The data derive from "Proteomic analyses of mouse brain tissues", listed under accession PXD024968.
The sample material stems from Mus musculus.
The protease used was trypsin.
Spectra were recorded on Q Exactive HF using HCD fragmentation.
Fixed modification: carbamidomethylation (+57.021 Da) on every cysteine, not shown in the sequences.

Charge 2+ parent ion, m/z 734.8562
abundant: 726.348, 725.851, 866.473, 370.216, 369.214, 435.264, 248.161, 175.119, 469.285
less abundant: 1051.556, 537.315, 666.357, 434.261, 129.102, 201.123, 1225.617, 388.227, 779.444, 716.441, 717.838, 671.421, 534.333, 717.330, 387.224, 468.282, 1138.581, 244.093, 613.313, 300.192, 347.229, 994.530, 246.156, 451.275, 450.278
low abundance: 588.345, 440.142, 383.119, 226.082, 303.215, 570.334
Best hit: QDSSGQSLESFKR
Confidence: 99%
Modifications: none; Calculated mass: 1467.6954 Da; Mass error: +1.7 ppm; Bonds covered: 11 of 12; Protein match: Myosin-binding protein C, fast-type (Mybpc2, Q5XKE0); Position in protein: 154-166; Taxon: Mus musculus; Neutral mass: 1467.698 Da
Ions assigned: 175.119 = y1, 201.123 = internal SL, 226.082 = b2-H2O, 244.093 = b2, 303.215 = y2, 450.278 = y3, 537.315 = y4, 613.313 = y11 2+, 666.357 = y5, 725.851 = precursor-H2O 2+, 726.348 = precursor-NH3 2+, 779.444 = y6, 866.473 = y7, 994.530 = y8, 1051.556 = y9, 1138.581 = y10, 1225.617 = y11